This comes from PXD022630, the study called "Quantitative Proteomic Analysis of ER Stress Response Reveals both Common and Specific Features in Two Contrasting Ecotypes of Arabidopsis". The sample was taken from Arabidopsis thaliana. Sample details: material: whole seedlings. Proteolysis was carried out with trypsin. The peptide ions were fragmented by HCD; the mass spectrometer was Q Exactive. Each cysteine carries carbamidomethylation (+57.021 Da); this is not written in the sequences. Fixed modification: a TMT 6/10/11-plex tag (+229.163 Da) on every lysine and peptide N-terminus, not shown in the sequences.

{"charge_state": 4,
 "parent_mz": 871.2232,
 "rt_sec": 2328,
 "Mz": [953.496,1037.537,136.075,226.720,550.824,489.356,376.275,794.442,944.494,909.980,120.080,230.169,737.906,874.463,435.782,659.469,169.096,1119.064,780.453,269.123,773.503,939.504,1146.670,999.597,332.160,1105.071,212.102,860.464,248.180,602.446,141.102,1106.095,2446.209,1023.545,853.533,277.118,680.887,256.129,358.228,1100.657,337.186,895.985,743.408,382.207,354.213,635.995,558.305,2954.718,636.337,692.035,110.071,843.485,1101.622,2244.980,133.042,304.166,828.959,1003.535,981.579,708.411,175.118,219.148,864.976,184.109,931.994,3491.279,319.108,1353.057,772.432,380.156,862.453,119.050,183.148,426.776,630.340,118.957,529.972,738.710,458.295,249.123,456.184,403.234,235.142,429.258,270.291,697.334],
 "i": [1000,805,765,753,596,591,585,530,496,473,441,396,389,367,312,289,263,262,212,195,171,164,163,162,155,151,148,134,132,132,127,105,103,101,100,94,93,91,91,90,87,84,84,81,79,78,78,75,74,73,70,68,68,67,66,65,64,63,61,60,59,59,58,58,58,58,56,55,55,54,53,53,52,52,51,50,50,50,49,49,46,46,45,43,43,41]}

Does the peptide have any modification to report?
The answer is no.

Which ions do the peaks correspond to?
ion	m/z
b14++	953.496
b16++	1037.537
Y immonium	136.075
b6++	550.824
y2	489.356
y1	376.275
b11++	794.442
b14-H2O++	944.494
b13++	909.980
F immonium	120.080
tag ion	230.169
b10++	737.906
b12++	874.463
y6++	435.782
y4	659.469
int. PA	169.096
b17++	1119.064
y12-NH3++	780.453
int. PNG	269.123
y5	773.503
y15-NH3++	939.504
y8	1146.670
y7	999.597
int. PAY	332.160
int. PN	212.102
y3	602.446
int. PA-CO	141.102
y6-NH3	853.533
int. FE	277.118
b8++	680.887
int. ASP	256.129
b1	358.228
b6	1100.657
int. PNGL	382.207
b3	558.305
C(cam) immonium	133.042
y7-H2O	981.579
int. PN-CO	184.109
int. CAS	319.108
int. FE-CO	249.123
b2	429.258

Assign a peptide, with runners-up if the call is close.
QAEANKPYGGICASPAYVFEPNGLLK
Conf.: 99%
Also possible: none

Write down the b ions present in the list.
b1, b2, b3, b6, b8, b10, b11, b12, b13, b14, b16 and b17.

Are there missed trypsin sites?
No.

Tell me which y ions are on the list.
y1, y2, y3, y4, y5, y6, y7 and y8.

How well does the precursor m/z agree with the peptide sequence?
m/z (calc) = 871.2244; error = -1.3 ppm.